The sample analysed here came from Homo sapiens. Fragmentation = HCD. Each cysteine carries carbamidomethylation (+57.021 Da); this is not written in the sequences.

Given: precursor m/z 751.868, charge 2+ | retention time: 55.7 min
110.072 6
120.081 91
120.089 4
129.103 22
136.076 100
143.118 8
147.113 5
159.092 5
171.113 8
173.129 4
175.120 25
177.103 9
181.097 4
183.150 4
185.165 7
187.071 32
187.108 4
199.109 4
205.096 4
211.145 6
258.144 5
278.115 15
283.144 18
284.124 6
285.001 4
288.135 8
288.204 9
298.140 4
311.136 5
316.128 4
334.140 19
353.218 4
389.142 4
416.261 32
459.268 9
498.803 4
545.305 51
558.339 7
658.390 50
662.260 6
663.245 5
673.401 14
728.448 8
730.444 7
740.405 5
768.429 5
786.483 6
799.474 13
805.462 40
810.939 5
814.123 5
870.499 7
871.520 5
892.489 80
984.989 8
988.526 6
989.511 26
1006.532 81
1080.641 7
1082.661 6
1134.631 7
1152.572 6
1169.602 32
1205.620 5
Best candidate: EGFYNSFLEQLR, probability 99%
Modifications: none | Elemental formula: C69H99N17O21 | Matched intensity: 71% | Organism: Homo sapiens | Measured neutral mass: 1501.721 Da
Interpreted peaks: 120.08: immonium F, 136.08: immonium Y, 175.12: y1, 177.10: internal-GF-CO, 187.07: b2, 205.10: internal-GF, 278.12: internal-YN, 288.20: y2, 316.13: b3-H2O, 334.14: b3, 416.26: y3, 545.31: y4, 658.39: y5, 805.46: y6, 892.49: y7, 988.53: y8-H2O, 989.51: y8-NH3, 1006.53: y8, 1152.57: y9-NH3, 1169.60: y9